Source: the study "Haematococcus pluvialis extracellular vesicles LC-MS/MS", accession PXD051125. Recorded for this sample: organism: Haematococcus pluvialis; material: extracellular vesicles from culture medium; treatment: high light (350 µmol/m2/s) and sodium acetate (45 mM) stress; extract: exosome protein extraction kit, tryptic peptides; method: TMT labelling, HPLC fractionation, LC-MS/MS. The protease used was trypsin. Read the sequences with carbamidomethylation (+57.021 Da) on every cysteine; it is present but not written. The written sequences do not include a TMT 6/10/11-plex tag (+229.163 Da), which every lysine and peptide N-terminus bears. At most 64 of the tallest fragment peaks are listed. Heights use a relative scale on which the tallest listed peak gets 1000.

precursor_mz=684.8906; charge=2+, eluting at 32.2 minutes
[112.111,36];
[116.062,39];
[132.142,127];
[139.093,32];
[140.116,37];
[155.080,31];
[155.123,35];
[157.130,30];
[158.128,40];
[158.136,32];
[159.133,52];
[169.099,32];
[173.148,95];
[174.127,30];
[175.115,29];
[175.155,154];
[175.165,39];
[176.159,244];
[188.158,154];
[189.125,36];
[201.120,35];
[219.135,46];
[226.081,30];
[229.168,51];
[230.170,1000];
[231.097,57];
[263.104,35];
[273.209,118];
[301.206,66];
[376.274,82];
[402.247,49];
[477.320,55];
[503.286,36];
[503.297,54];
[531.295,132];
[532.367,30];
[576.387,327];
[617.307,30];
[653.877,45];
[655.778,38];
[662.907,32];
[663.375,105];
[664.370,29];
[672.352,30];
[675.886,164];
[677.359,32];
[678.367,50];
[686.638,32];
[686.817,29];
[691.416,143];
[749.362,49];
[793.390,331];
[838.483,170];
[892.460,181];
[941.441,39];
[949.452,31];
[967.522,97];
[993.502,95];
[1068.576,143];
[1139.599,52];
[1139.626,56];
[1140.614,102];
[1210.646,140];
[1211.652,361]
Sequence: ATEFDVTK
How sure: 0.99
PTMs: only the fixed ones; Calculated mass: 1367.7702 Da; Matched intensity: 53%; Bonds covered: 7 of 7; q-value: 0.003; Protein match: Ribosomal protein L3 (HaLaN_24324, A0A6A0A2R5)
Explained peaks: 376.27 y1+, 477.32 y2+, 576.39 y3+, 691.42 y4+, 838.48 y5+, 967.52 y6+, 1068.58 y7+, 301.21 b1+, 402.25 b2+, 531.30 b3+, 678.37 b4+, 793.39 b5+, 892.46 b6+, 993.50 b7+, 273.21 a1+, 503.30 a3+, 675.89 p-H2O++, 230.17 cleaved tag